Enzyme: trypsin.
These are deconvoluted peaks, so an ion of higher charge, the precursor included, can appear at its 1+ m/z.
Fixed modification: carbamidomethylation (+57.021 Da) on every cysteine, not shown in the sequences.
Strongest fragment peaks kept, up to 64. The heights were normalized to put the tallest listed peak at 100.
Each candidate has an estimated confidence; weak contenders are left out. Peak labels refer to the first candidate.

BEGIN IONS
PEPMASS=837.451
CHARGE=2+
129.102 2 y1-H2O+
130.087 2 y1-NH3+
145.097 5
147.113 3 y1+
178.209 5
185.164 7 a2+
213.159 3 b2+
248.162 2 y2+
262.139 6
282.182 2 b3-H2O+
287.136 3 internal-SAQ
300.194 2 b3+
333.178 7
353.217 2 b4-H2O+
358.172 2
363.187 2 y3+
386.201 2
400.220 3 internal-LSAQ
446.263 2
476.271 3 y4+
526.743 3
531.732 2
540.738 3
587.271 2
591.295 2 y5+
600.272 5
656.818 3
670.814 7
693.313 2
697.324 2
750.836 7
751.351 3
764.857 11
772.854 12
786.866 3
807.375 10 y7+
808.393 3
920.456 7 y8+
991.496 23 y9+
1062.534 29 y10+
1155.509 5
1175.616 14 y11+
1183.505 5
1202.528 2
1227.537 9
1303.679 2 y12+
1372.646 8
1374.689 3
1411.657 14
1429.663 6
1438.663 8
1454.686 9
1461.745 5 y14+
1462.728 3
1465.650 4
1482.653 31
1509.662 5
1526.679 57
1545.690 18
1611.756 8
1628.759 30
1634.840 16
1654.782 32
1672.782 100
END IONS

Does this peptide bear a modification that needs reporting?
No reportable modification.

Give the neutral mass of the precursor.
1672.887 Da = 2 × (m/z − 1.00728).

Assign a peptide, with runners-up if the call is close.
VLSAQLAALSEDIDTK
Posterior probability: 99%

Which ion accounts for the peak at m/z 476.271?
The signal at m/z 476.271 is annotated y4+: the last 4 residues (IDTK), charge 1+.

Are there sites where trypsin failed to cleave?
No, none.

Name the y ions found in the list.
y1, y2, y3, y4, y5, y7, y8, y9, y10, y11, y12 and y14.